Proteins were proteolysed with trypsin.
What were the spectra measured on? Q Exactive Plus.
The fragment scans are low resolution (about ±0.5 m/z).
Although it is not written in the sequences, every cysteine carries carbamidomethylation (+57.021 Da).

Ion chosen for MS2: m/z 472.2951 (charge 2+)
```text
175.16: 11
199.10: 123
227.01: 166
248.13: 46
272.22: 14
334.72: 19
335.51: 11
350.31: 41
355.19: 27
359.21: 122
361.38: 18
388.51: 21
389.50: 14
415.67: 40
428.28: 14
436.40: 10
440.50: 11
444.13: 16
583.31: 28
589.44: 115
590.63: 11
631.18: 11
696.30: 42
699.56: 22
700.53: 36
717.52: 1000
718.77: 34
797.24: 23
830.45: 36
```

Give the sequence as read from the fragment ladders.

The neutral mass of the precursor (m/z 472.2951, 2+) is 942.576 Da.

y fragments, read from the C-terminus, starting with one water and one proton (19.018):
y2 248.13: +229.11 = tentatively D + N, or K/Q + T, order unknown
y? 589.44: +341.31 = an open gap
y? 717.52: +128.08 = K/Q
y? 830.45: +112.93 = L/I
Mass difference, last y ion to MH+: 113.13 = L/I

b ions in order from the N-terminus, measured from a proton (1.007):
b2 227.01: +226.00 = tentatively E + P, or L/I + L/I, order unknown
b3 355.19: +128.18 = K/Q
b5 583.31: +228.12 = tentatively D + L/I, or E + V, or M + P, or N + N, order unknown
b6 696.30: +112.99 = L/I
b7 797.24: +100.94 = T
What remains between the final b ion and the whole peptide (MH+, less water)? 128.33 = K/Q

From these steps alone: LL(K/Q)[228.12 Da]LT(K/Q). L = Leu or Ile.

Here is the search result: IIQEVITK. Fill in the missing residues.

EV accounts for the 228.12 gap (calc. 228.111).
The peptide's calculated mass is 942.575 Da.

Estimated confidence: 99%
Fragment assignments: {"248.13": "y2+ +TK", "589.44": "y5+ +EVI", "717.52": "y6+ +Q", "359.21": "y6++", "830.45": "y7+ +I", "415.67": "y7++", "227.01": "b2+ +II", "355.19": "b3+ +Q", "583.31": "b5+ +EV", "696.30": "b6+ +I", "797.24": "b7+ +T", "699.56": "y6-H2O+", "700.53": "y6-NH3+", "350.31": "y6-H2O++", "199.10": "a2+", "590.63": "y5+ isotope"}